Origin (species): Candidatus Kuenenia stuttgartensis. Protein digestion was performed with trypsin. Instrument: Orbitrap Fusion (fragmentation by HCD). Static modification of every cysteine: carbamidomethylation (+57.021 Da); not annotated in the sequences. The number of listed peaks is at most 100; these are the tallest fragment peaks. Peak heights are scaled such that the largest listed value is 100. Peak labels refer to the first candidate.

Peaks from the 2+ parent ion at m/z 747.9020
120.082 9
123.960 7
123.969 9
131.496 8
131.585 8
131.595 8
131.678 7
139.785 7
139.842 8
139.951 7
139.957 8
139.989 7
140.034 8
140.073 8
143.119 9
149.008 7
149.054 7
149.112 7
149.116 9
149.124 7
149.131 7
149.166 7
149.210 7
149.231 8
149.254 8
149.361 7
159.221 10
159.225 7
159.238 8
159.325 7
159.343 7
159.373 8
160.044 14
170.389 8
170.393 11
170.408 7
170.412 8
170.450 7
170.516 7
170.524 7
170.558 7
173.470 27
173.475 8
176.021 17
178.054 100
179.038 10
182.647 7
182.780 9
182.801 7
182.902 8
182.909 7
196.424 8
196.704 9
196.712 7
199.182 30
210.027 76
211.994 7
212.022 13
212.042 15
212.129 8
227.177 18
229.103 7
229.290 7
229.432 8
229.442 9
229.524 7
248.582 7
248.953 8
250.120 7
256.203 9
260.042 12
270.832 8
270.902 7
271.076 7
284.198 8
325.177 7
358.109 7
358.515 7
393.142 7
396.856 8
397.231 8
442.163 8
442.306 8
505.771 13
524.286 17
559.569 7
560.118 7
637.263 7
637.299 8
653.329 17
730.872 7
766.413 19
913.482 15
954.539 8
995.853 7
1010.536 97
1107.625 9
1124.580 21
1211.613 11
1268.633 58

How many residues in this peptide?
Number of residues: 13.

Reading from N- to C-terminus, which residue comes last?
R = arginine.

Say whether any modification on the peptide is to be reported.
No, none.

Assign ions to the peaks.
* 524.286 = y4+
* 653.329 = y5+
* 766.413 = y6+
* 913.482 = y7+
* 1010.536 = y8+
* 505.771 = y8++
* 1124.580 = y9+
* 1211.613 = y10+
* 1268.633 = y11+
* 227.177 = b2+
* 284.198 = b3+
* 199.182 = a2+
* 256.203 = a3+
* 120.082 = imm. F

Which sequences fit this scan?
ILGSNPFLEFTTR (very strong)

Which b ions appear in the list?
b2 and b3.

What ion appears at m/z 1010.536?
It is y8+ at m/z 1010.536: the last 8 residues (PFLEFTTR), charge 1+.